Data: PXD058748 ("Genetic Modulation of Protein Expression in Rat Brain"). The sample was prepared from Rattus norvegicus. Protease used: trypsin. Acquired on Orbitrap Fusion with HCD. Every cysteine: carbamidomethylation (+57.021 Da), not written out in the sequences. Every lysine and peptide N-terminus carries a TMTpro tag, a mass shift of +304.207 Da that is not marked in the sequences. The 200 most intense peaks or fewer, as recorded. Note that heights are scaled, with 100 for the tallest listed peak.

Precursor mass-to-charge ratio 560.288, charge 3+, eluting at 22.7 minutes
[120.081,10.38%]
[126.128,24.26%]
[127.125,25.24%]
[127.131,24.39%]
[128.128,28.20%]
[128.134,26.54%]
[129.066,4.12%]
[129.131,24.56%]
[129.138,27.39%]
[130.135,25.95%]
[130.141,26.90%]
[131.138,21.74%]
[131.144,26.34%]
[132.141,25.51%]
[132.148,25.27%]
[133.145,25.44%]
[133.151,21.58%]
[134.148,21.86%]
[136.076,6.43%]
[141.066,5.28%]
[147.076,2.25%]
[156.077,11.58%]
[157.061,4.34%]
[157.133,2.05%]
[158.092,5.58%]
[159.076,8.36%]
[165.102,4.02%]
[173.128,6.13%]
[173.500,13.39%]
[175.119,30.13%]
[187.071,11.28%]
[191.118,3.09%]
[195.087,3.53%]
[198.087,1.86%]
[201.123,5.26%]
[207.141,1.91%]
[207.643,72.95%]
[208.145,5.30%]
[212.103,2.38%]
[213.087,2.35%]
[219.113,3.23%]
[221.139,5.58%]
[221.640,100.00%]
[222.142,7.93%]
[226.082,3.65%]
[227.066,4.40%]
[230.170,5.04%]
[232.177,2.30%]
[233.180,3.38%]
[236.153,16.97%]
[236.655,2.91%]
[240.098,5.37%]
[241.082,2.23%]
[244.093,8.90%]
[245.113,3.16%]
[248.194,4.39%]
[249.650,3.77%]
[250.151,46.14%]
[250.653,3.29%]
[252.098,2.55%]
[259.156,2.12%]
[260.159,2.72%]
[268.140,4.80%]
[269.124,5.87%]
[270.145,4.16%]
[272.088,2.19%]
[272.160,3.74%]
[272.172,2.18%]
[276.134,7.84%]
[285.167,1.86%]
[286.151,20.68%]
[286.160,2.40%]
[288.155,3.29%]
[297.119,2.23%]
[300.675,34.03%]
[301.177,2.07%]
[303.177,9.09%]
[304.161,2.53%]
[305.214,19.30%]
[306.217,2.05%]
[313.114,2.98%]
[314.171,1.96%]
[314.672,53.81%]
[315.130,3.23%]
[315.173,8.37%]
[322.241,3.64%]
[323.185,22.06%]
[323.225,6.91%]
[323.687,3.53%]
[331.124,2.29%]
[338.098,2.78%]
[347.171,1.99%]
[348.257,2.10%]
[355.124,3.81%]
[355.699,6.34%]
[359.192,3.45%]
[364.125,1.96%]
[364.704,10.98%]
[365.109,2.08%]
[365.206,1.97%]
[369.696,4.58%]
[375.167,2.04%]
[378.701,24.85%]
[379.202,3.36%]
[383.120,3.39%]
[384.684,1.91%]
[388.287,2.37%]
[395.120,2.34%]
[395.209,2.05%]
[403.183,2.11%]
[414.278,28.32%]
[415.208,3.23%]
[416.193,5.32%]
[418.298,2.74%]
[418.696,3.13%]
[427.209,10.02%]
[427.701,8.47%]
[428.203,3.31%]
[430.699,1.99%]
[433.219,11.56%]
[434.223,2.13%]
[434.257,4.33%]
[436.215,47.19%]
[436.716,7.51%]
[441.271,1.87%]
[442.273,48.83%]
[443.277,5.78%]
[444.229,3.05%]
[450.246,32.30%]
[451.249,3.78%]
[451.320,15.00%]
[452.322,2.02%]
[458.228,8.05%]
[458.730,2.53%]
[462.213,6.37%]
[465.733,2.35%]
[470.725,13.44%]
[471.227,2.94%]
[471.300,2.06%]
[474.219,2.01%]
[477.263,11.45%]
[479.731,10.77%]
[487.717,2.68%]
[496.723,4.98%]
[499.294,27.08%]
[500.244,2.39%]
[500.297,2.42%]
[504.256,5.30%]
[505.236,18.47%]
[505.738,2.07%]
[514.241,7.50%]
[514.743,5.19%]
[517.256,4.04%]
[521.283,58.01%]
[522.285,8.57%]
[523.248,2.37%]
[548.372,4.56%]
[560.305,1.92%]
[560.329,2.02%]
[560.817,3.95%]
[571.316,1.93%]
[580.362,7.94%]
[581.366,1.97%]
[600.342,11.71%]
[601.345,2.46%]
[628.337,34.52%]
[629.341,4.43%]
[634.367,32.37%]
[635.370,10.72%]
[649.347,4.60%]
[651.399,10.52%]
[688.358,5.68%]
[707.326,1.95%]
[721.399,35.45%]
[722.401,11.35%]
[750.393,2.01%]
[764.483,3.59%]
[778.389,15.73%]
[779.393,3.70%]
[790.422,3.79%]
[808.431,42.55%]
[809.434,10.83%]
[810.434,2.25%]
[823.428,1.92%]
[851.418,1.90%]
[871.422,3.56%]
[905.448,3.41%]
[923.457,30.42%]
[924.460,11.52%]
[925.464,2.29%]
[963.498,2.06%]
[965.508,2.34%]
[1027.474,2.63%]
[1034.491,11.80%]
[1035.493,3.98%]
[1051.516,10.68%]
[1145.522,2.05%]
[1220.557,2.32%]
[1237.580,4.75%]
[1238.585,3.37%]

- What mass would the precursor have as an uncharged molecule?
  1677.842 Da, from (m/z − 1.00728) × 3.

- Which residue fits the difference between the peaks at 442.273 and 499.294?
  Delta = 57.021; match: glycine (G) (residue mass 57.021).

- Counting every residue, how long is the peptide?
  Residues: 12.

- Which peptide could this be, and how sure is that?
  HGEQDSSLAFQR (confidence 99%)

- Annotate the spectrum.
  120.08: imm(F)
126.13: reporter
127.13: reporter
127.13: reporter
128.13: reporter
128.13: reporter
129.13: reporter
129.14: reporter
130.14: reporter
130.14: reporter
131.14: reporter
131.14: reporter
132.14: reporter
132.15: reporter
133.15: reporter
133.15: reporter
134.15: reporter
158.09: y1-NH3
159.08: int. GE-CO
173.13: int. SL-CO
175.12: y1
187.07: int. GE
191.12: int. AF-CO
201.12: int. SL
219.11: int. AF
221.64: b1++
222.14: b1++ 13C
244.09: int. QD
250.15: b2++
250.65: b2++ 13C
270.15: int. SSL-H2O
272.16: int. SLA
276.13: int. FQ
285.17: y2-H2O
286.15: y2-NH3
288.16: int. SSL
297.12: int. GEQ-H2O
303.18: y2
305.21: whole tag
306.22: whole tag 13C
313.11: int. QDS-H2O
314.67: b3++
315.13: int. GEQ
315.17: b3++ 13C
331.12: int. QDS
347.17: int. AFQ
359.19: int. SSLA
369.70: b4-H2O++
378.70: b4++
379.20: b4++ 13C
403.18: int. DSSL
414.28: a1
427.21: b5-H2O++
427.70: b5-NH3++
428.20: b5-NH3++ 13C
433.22: y3-NH3
434.22: y3-NH3 13C
436.22: b5++
436.72: b5++ 13C
442.27: b1
443.28: b1 13C
450.25: y3
451.25: y3 13C
470.73: b6-H2O++
471.23: b6-H2O++ 13C
471.30: a2
479.73: b6++
499.29: b2
500.30: b2 13C
504.26: y4-NH3
514.24: b7-H2O++
514.74: b7-H2O++ 13C
517.26: y9-H2O++
521.28: y4
522.29: y4 13C
523.25: b7++
600.34: a3
601.35: a3 13C
628.34: b3
629.34: b3 13C
634.37: y5
635.37: y5 13C
721.40: y6
722.40: y6 13C
790.42: y7-H2O
808.43: y7
809.43: y7 13C
810.43: y7 13C2
871.42: b5
905.45: y8-H2O
923.46: y8
924.46: y8 13C
925.46: y8 13C2
1027.47: b7-H2O
1034.49: y9-NH3
1035.49: y9-NH3 13C
1051.52: y9
1220.56: y11-NH3
1237.58: y11
1238.59: y11 13C
Apparently also in the isolation window: ENTEHLAEK/3 at m/z 560.31, with y1 451.32, y2 580.36, b3 649.35, y3 651.40, y4 764.48, b4 778.39